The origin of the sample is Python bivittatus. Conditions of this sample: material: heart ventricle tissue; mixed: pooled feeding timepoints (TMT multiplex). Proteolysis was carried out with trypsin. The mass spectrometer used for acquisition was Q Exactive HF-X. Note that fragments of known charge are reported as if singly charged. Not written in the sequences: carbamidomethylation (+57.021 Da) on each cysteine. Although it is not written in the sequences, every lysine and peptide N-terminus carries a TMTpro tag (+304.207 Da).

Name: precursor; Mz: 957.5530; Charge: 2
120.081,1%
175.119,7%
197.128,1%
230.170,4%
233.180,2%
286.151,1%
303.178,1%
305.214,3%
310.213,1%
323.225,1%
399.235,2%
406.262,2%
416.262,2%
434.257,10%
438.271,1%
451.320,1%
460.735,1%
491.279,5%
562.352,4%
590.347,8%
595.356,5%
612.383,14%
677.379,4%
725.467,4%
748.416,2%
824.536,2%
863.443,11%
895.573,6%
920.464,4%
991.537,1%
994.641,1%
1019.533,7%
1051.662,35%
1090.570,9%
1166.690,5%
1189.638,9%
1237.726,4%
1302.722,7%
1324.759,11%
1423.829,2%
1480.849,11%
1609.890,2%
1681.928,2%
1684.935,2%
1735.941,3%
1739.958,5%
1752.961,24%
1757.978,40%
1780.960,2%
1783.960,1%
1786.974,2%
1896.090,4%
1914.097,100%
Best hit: EGVSADGVAVIPVLQR
Estimated confidence: 0.99
PTMs: only the fixed ones; Monoisotopic mass: 1913.0907 Da; Intensity explained: 76%; Bond coverage: 14 of 15; Precursor neutral mass: 1913.091 Da
Peak assignments:
120.081,1% <none>
175.119,7% <y1>
197.128,1% <internal-PV>
230.170,4% <none>
233.180,2% <none>
286.151,1% <y2-NH3>
303.178,1% <y2>
305.214,3% <intact tag>
310.213,1% <internal-VIP>
323.225,1% <none>
399.235,2% <y3-NH3>
406.262,2% <a1>
416.262,2% <y3>
434.257,10% <b1>
438.271,1% <internal-PVLQ>
451.320,1% <none>
460.735,1% <none>
491.279,5% <b2>
562.352,4% <a3>
590.347,8% <b3>
595.356,5% <y5-NH3>
612.383,14% <y5>
677.379,4% <b4>
725.467,4% <y6>
748.416,2% <b5>
824.536,2% <y7>
863.443,11% <b6>
895.573,6% <y8>
920.464,4% <b7>
991.537,1% <a8>
994.641,1% <y9>
1019.533,7% <b8>
1051.662,35% <y10>
1090.570,9% <b9>
1166.690,5% <y11>
1189.638,9% <b10>
1237.726,4% <y12>
1302.722,7% <b11>
1324.759,11% <y13>
1423.829,2% <y14>
1480.849,11% <y15>
1609.890,2% <none>
1681.928,2% <none>
1684.935,2% <none>
1735.941,3% <none>
1739.958,5% <none>
1752.961,24% <none>
1757.978,40% <none>
1780.960,2% <none>
1783.960,1% <none>
1786.974,2% <none>
1896.090,4% <none>
1914.097,100% <precursor>